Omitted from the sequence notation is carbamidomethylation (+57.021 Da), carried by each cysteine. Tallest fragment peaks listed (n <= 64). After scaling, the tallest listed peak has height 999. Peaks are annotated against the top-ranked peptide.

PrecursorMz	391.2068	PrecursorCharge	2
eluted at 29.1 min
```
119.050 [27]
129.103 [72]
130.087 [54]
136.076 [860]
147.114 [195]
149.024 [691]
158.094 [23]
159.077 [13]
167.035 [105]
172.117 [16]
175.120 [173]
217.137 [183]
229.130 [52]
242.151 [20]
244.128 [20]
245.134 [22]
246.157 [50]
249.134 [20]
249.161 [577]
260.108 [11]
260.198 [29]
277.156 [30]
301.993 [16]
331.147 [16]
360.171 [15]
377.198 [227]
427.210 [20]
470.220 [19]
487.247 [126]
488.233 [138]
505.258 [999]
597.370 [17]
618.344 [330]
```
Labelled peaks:
175.120 y1
246.157 y2
377.198 y3
505.258 y4
618.344 y5
277.156 b2
158.094 y1-17
229.130 y2-17
360.171 y3-17
487.247 y4-18
488.233 y4-17
249.161 a2
242.151 int. LQ
260.108 int. QM
331.147 int. QMA
136.076 Imm-Y
Peptide call: YLQMAR 99%
Chemical formula: C34H56N10O9S | Calculated monoisotopic mass: 780.3952 Da | Precursor error: +4.9 ppm | Matched intensity: 71% | Protein: Clathrin heavy chain 1 (CLTC, Q00610) | Taxon: Homo sapiens

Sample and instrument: The sample under study is from Homo sapiens. The sample was digested using trypsin. Fragmented using HCD.